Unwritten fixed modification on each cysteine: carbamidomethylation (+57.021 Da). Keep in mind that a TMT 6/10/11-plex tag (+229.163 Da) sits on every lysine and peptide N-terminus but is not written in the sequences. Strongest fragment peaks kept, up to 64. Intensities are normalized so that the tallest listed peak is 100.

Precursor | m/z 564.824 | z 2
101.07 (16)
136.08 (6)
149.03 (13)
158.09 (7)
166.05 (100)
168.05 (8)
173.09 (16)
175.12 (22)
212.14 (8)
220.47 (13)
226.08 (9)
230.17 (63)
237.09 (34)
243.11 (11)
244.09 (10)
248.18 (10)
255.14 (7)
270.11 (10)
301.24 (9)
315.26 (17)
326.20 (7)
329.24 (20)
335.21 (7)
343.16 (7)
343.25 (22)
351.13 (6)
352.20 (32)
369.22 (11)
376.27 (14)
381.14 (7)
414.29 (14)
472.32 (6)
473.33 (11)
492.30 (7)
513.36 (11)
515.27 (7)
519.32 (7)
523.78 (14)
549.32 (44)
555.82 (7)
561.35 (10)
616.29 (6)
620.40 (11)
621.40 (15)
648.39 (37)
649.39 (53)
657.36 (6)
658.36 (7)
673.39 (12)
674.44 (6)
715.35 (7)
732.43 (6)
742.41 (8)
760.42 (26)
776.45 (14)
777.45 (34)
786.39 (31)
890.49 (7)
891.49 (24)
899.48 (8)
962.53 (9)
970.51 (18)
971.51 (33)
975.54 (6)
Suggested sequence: IAVCSPPR 0.99
Molecular formula: C46[13C]4H86N13[15N]O13S; Share of listed intensity explained: 29%; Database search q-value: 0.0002; Species: Oceanidesulfovibrio marinus; Order not shown by the fragments: none
Peak annotations:
230.17  whole tag
352.20  y3-NH3
786.39  y7
760.42  b5
343.25  b1
175.12  y1
315.26  a1
414.29  b2
673.39  b4
513.36  b3
369.22  y3
742.41  b5-H2O
715.35  y6
255.14  y2-NH3
555.82  precursor-H2O^2
158.09  y1-NH3
616.29  y5
732.43  a5

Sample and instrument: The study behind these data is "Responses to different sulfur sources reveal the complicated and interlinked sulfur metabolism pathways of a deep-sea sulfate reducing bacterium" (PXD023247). Source organism: Oceanidesulfovibrio marinus. Sample conditions: run type: fraction series; strain: CS1; material: cells. The peptides come from proteins digested with trypsin. The instrument was Q Exactive Plus, and the fragmentation method was HCD.